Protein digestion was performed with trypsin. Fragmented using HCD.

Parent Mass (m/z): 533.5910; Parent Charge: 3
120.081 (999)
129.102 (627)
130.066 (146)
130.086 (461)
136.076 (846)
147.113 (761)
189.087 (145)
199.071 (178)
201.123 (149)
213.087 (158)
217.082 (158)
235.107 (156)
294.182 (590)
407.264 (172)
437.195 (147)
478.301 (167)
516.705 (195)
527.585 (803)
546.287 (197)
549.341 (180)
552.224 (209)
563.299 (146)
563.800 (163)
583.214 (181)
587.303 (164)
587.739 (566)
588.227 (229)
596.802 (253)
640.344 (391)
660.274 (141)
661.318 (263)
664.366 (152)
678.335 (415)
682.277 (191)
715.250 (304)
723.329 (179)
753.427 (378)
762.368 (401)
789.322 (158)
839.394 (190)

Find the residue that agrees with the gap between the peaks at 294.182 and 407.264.
The spacing of 113.082 matches leucine or isoleucine (L/I), whose residue mass is 113.084.

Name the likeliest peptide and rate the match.
QDYNREEDAALFK (0.90)

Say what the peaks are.
120.08 Imm-F | 129.10 y1-H2O | 130.09 y1-NH3 | 136.08 Imm-Y | 147.11 y1 | 294.18 y2 | 407.26 y3 | 478.30 y4 | 516.71 b8-H2O++ | 527.59 prec-H2O+++ | 549.34 y5 | 552.22 b9-H2O++ | 587.74 b10-H2O++ | 588.23 b10-NH3++ | 596.80 y10++ | 660.27 b5-NH3 | 664.37 y6 | 678.34 y11++ | 789.32 b6-NH3

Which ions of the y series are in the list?
y1, y2, y3, y4, y5, y6, y10 and y11.

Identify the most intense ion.
m/z 120.081 is assigned as Imm-F, that is, the immonium ion of phenylalanine.